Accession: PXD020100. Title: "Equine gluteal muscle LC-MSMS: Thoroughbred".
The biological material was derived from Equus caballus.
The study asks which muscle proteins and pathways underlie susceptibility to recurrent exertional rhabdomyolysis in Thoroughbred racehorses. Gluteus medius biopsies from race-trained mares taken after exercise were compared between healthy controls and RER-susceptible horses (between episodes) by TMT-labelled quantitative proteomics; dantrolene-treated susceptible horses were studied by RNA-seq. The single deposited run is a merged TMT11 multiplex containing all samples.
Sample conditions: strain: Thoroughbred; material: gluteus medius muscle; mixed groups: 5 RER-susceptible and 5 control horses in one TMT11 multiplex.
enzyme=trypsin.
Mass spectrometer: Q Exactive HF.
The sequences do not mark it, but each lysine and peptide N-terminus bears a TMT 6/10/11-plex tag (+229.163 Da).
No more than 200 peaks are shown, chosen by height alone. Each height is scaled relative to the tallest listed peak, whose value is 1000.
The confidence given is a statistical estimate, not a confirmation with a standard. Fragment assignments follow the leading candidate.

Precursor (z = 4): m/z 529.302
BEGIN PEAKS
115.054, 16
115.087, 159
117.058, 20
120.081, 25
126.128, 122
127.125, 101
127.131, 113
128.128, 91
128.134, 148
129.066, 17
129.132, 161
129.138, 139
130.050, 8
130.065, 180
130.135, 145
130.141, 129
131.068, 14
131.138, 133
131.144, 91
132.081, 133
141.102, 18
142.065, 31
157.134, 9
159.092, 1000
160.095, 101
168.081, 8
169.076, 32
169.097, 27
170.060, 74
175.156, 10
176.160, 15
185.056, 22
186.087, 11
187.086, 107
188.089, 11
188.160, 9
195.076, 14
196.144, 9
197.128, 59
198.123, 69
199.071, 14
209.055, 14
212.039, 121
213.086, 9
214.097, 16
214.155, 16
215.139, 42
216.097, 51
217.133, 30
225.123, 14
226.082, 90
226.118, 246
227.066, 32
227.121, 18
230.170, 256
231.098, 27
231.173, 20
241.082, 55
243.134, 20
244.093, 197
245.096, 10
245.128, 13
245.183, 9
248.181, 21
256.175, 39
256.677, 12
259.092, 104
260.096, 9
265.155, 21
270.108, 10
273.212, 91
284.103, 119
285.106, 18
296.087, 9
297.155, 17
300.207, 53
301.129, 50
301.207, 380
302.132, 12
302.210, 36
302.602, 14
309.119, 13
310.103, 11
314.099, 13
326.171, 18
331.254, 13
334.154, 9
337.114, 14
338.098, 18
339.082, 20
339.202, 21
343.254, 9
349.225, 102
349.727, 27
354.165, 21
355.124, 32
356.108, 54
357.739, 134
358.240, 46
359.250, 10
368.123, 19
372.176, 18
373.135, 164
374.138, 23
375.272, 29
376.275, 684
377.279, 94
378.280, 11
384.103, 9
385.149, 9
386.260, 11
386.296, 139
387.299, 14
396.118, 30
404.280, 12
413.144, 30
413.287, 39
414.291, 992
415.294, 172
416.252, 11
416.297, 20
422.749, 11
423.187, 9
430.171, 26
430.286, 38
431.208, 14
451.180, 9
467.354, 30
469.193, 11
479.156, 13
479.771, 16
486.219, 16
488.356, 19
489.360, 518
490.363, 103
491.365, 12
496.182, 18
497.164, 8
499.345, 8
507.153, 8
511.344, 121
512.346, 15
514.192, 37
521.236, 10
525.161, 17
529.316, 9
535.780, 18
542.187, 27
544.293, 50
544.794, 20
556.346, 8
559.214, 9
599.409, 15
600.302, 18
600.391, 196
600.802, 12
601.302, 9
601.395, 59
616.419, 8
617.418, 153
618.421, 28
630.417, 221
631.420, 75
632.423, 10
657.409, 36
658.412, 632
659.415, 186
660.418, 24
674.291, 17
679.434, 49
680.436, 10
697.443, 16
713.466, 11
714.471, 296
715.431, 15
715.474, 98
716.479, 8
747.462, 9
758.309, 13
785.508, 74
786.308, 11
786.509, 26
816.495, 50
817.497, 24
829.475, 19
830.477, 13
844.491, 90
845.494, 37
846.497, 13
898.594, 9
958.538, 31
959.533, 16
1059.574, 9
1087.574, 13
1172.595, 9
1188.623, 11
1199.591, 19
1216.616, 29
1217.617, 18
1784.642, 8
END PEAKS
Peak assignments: 120.081 [F immonium] | 126.128 [reporter ion] | 127.125 [reporter ion] | 127.131 [reporter ion] | 128.128 [reporter ion] | 128.134 [reporter ion] | 129.132 [reporter ion] | 129.138 [reporter ion] | 130.135 [reporter ion] | 130.141 [reporter ion] | 131.138 [reporter ion] | 131.144 [reporter ion] | 141.102 [int. AP-CO] | 159.092 [W immonium] | 160.095 [W immonium iso1] | 169.097 [int. AP] | 198.123 [int. PQ-CO] | 215.139 [int. EI-CO] | 216.097 [int. NE-CO] | 217.133 [int. PF-CO] | 225.123 [int. EI-H2O] | 226.082 [int. NE-H2O] | 226.118 [int. PQ] | 227.121 [int. PQ iso1] | 230.170 [cleaved tag] | 231.098 [int. EE-CO] | 231.173 [cleaved tag iso1] | 241.082 [int. EE-H2O] | 243.134 [int. EI] | 244.093 [int. NE] | 245.096 [int. NE iso1] | 245.128 [int. PF] | 245.183 [y(2)(2+)] | 259.092 [int. EE] | 260.096 [int. EE iso1] | 273.212 [a(1)] | 297.155 [int. APQ] | 301.129 [int. WN] | 301.207 [b(1)] | 302.132 [int. WN iso1] | 302.210 [b(1) iso1] | 334.154 [int. FW] | 339.202 [int. PQI] | 349.225 [y(4)-NH3(2+)] | 349.727 [y(4)-NH3(2+) iso1] | 354.165 [int. EEI-H2O] | 355.124 [int. NEE-H2O] | 357.739 [y(4)(2+)] | 358.240 [y(4)(2+) iso1] | 359.250 [y(1)-NH3] | 372.176 [int. EEI] | 373.135 [int. NEE] | 374.138 [int. NEE iso1] | 376.275 [y(1)] | 377.279 [y(1) iso1] | 378.280 [y(1) iso2] | 386.296 [a(2)] | 387.299 [a(2) iso1] | 414.291 [b(2)] | 415.294 [b(2) iso1] | 416.297 [b(2) iso2] | 430.171 [int. WNE] | 431.208 [int. PFW] | 486.219 [int. NEEI] | 489.360 [y(2)] | 490.363 [y(2) iso1] | 491.365 [y(2) iso2] | 511.344 [b(3)] | 512.346 [b(3) iso1] | 544.293 [int. LPFW] | 559.214 [int. WNEE] | 599.409 [y(3)-H2O] | 600.391 [y(3)-NH3] | 601.395 [y(3)-NH3 iso1] | 617.418 [y(3)] | 618.421 [y(3) iso1] | 630.417 [a(4)] | 631.420 [a(4) iso1] | 632.423 [a(4) iso2] | 658.412 [b(4)] | 659.415 [b(4) iso1] | 660.418 [b(4) iso2] | 674.291 [int. PFWNE] | 697.443 [y(4)-NH3] | 714.471 [y(4)] | 715.474 [y(4) iso1] | 716.479 [y(4) iso2] | 785.508 [y(5)] | 786.509 [y(5) iso1] | 816.495 [a(5)] | 817.497 [a(5) iso1] | 844.491 [b(5)] | 845.494 [b(5) iso1] | 846.497 [b(5) iso2] | 898.594 [y(6)] | 958.538 [b(6)] | 959.533 [b(6) iso1] | 1087.574 [b(7)] | 1188.623 [a(8)] | 1199.591 [b(8)-NH3] | 1216.616 [b(8)] | 1217.617 [b(8) iso1]
Matches:
* ALPFWNEEIAPQIK (99%)
Chemical formula: C95[13C]8H158N20[15N]2O25
Explained intensity: 81%
Cleavages seen: 13 of 13
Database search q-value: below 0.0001
Neutral mass: 2113.179 Da